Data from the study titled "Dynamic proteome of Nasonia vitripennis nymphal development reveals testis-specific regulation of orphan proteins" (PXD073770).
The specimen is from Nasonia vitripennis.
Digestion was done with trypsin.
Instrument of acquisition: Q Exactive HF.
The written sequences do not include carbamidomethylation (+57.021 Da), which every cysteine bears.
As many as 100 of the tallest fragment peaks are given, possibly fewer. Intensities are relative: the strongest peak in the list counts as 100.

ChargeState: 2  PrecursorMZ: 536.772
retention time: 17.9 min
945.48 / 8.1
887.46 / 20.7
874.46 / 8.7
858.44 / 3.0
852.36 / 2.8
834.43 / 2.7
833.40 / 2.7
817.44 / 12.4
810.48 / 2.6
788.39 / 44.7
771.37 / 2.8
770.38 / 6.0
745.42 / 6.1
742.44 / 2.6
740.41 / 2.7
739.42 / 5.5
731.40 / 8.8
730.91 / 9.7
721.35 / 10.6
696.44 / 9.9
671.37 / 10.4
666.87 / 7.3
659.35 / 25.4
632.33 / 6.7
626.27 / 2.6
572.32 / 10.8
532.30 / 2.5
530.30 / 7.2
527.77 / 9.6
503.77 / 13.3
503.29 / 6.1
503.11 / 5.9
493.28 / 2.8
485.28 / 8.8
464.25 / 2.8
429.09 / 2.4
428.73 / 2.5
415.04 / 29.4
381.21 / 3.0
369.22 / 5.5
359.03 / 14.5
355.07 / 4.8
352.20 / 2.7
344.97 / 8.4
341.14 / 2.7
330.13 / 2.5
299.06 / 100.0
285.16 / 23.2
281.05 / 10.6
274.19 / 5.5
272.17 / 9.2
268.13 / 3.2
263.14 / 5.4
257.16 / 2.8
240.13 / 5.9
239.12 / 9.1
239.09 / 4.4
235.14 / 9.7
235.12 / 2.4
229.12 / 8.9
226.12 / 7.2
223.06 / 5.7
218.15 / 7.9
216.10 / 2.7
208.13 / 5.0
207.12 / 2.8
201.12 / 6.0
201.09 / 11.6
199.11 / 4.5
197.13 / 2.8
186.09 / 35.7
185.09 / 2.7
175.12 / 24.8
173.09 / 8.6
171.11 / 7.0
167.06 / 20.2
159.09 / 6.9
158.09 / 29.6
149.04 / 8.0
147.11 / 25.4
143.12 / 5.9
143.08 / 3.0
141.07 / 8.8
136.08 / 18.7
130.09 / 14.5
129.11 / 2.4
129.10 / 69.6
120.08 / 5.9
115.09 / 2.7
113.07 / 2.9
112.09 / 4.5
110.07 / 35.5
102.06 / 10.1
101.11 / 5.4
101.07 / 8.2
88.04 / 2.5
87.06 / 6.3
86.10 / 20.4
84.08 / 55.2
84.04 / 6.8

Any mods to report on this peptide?
No, none to report.

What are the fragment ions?
175.12 -> y_1 +R, 485.28 -> y_4 +PVN, 572.32 -> y_5 +S, 659.35 -> y_6 +S, 788.39 -> y_7 +E, 887.46 -> y_8 +V, 186.09 -> b_2 +NA, 285.16 -> b_3 +V, 770.38 -> y_7-H2O, 771.37 -> y_7-NH3, 268.13 -> b_3-NH3, 87.06 -> a_1, 158.09 -> a_2, 257.16 -> a_3, 527.77 -> precursor-H2O^2+, 84.04 -> imm(E-H2O), 102.06 -> imm(E), 112.09 -> imm(R-NH3), 129.11 -> imm(R)

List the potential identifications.
NAVESSPVNR
Confidence: 98%